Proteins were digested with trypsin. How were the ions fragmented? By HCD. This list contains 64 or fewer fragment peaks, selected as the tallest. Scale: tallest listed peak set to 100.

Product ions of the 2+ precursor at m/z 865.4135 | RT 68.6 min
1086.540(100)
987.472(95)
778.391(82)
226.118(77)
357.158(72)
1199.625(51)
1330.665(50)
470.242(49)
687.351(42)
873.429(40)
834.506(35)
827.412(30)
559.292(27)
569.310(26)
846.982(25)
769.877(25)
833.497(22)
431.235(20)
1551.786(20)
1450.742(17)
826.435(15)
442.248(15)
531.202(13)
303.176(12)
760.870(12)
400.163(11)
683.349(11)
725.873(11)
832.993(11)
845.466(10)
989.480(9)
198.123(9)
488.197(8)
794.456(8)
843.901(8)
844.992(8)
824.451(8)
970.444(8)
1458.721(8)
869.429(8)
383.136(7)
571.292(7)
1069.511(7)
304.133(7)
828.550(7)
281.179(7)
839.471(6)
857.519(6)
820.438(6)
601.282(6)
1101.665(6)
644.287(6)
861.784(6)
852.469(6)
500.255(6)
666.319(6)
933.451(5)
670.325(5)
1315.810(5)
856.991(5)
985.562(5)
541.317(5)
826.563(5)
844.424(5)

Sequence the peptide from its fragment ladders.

A neutral mass of 1728.812 Da follows from the precursor at m/z 865.4135 with charge 2+.

The y ladder begins at 19.018 (water plus a proton) and is read from the C-terminus:
y2 303.176: +284.158 = a gap (could be Q + R, in either order)
y3 431.235: +128.059 = Q
y4 559.292: +128.057 = Q
y5 687.351: +128.059 = Q
y6 873.429: +186.078 = W
y7 987.472: +114.043 = N
y8 1086.540: +99.068 = V
y9 1199.625: +113.085 = L/I
y10 1330.665: +131.040 = M
y11 1458.721: +128.056 = Q
Remaining mass between the last y ion and MH+: 271.10 = an unread stretch

b series, read from the N-terminus, beginning at a proton (1.007):
b(n) 400.163: +399.156 = an unread stretch
b(n) 531.202: +131.039 = M
b(n) 644.287: +113.085 = L/I

Putting the steps together: <271.10>QMLVNWQQQ<284.158>. This is not a full sequence. I and L are not distinguished.

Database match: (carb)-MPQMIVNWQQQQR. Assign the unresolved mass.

271.10 = (carb)-MP (calculated 271.099)
284.158 = QR (calculated 284.160)
Calculated mass 1728.819 Da; observed 1728.812 Da.

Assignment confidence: confident
Annotated peaks:
* 1086.540 = y8
* 987.472 = y7
* 778.391 = y12^2
* 226.118 = internal-PQ
* 357.158 = internal-PQM
* 1199.625 = y9
* 1330.665 = y10
* 470.242 = internal-PQMI
* 687.351 = y5
* 873.429 = y6
* 559.292 = y4
* 569.310 = internal-PQMIV
* 769.877 = y12-NH3^2
* 431.235 = y3
* 531.202 = b4
* 303.176 = y2
* 400.163 = b3
* 683.349 = internal-PQMIVN
* 198.123 = internal-PQ-CO
* 970.444 = y7-NH3
* 1458.721 = y11
* 383.136 = b3-NH3
* 1069.511 = y8-NH3
* 644.287 = b5
* 670.325 = y5-NH3